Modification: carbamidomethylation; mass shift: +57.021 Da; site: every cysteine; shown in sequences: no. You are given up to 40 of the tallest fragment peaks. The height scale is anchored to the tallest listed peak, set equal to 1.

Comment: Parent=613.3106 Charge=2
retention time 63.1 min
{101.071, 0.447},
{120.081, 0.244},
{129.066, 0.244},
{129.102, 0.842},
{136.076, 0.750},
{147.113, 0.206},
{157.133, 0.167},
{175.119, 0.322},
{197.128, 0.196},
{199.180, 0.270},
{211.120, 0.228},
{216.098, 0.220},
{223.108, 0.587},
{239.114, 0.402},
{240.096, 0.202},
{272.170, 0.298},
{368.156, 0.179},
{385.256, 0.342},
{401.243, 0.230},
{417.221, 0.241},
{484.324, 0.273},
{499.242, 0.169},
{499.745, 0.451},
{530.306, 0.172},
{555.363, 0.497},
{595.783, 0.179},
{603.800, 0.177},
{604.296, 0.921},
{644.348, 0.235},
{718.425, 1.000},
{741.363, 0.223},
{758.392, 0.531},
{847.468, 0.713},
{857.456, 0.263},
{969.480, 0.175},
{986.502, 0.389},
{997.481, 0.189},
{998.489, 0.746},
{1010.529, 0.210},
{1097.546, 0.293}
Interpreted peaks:
- y1 +R, 175.12
- y2 +P, 272.17
- y3 +L, 385.26
- y4 +V, 484.32
- y5 +A, 555.36
- y6 +Y, 718.43
- y7 +E, 847.47
- y8 +Y, 1010.53
- b2 +GA, 129.07
- b3 +S, 216.10
- a2, 101.07
- immonium Y, 136.08
Best candidate: GASYEYAVLPR
Posterior probability: 90%
Formula: C56H84N14O17; Theoretical neutral mass: 1224.6139 Da; Precursor error: -5.9 ppm; Share of listed intensity explained: 37%; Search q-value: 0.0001; Order not fixed by the main ion series: G1-A2

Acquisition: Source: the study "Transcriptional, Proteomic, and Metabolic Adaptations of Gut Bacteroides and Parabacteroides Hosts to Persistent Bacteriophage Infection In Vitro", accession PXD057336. Proteins were proteolysed with trypsin. Fragmentation was carried out by HCD, with Orbitrap Exploris 480 as the instrument.